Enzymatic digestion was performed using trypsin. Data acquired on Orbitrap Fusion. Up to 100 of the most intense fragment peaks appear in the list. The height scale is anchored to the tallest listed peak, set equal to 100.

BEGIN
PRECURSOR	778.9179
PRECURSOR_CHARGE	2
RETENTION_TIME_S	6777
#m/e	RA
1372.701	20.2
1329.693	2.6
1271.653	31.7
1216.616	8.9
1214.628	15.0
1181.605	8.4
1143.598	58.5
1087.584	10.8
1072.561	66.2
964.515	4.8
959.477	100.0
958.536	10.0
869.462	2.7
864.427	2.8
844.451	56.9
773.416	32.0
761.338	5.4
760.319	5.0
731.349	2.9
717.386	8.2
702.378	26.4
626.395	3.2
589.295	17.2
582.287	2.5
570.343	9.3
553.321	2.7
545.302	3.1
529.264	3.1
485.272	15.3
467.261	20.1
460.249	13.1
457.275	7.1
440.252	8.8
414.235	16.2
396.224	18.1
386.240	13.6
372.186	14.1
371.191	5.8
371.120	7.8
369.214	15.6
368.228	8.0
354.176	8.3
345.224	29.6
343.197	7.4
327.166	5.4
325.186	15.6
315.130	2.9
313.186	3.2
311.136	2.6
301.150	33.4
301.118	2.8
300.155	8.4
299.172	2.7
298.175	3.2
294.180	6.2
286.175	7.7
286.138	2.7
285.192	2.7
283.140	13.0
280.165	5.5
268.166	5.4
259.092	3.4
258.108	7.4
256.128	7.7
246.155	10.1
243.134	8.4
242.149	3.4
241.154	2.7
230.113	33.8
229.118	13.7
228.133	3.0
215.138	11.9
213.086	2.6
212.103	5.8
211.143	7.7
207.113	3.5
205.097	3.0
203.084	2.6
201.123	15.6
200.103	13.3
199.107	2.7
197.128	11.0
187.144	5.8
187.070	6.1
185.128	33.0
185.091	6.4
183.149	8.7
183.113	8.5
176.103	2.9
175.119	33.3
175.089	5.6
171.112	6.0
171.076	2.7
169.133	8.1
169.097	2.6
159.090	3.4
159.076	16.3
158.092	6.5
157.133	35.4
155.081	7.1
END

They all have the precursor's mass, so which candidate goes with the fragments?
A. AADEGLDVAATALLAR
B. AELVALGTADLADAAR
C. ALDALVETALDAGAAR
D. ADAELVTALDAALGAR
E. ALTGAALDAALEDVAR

Candidate E. Compare the matched b and y ions: 3 for A, 2 for B, 6 for C, 5 for D and 19 for E.

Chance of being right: 99%
Ion assignments: {"a2": 157.133, "y1-NH3": 158.092, "TG internal": 159.076, "VA internal": 171.112, "y1": 175.119, "b2": 185.128, "DA internal": 187.070, "LT-CO internal": 187.144, "LT-H2O internal": 197.128, "GAA internal": 200.103, "LD-CO internal": 201.123, "TGA-H2O internal": 212.103, "LT internal": 215.138, "LD internal": 229.118, "TGA internal": 230.113, "LE internal": 243.134, "y2": 246.155, "DAA internal": 258.108, "b3-H2O": 268.166, "DVA internal": 286.138, "b3": 286.175, "ALD internal": 300.155, "TGAA internal": 301.150, "GAAL internal": 313.186, "b4-H2O": 325.186, "b4": 343.197, "y3": 345.224, "AALD internal": 371.191, "a5": 386.240, "b5-H2O": 396.224, "b5": 414.235, "a6": 457.275, "y4": 460.249, "b6-H2O": 467.261, "b6": 485.272, "y5": 589.295, "y6": 702.378, "y7": 773.416, "y8": 844.451, "y9": 959.477, "y10": 1072.561, "y11": 1143.598, "y12": 1214.628, "y13": 1271.653, "y14": 1372.701}